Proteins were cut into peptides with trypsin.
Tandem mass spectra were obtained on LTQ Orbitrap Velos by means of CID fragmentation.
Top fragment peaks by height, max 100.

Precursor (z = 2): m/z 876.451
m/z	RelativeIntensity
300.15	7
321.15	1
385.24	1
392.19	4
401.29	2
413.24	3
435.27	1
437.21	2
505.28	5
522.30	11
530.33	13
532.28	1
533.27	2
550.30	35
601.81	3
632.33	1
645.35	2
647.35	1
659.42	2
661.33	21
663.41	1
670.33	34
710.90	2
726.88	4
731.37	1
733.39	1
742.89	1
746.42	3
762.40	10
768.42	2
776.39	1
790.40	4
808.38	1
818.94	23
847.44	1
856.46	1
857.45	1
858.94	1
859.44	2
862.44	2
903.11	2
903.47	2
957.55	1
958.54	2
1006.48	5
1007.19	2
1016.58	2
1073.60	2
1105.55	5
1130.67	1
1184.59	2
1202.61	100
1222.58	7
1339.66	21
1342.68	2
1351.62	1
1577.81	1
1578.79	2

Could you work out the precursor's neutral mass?
The value is 1750.887 Da, the product of (m/z − 1.00728) and 2.

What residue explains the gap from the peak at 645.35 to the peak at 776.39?
Spacing 131.04 -> methionine (M), residue mass 131.04.

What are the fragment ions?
[(300.15, "b3+"), (385.24, "a4+"), (401.29, "y3+"), (413.24, "b4+"), (435.27, "internal-LAIH"), (522.30, "a5+"), (530.33, "y4+"), (532.28, "b5-H2O+"), (550.30, "b5+"), (601.81, "y10++"), (645.35, "y5+"), (647.35, "b6+"), (661.33, "y11-H2O++"), (670.33, "y11++"), (726.88, "y12++"), (746.42, "b7+"), (762.40, "y13++"), (776.39, "y6+"), (818.94, "y14++"), (857.45, "b8-H2O+"), (859.44, "y7-H2O+"), (1006.48, "y8+"), (1105.55, "y9+"), (1184.59, "y10-H2O+"), (1202.61, "y10+"), (1222.58, "b11+"), (1339.66, "y11+"), (1351.62, "b12+")]

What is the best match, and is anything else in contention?
1. DLAIHPVETMDELIR	0.99

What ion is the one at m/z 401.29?
The ion at m/z 401.29 is y3+, corresponding to the last 3 residues (LIR), charge 1+.

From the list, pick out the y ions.
y3, y4, y5, y6, y8, y9, y10, y11, y12, y13 and y14.

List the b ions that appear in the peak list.
b3, b4, b5, b6, b7, b11 and b12.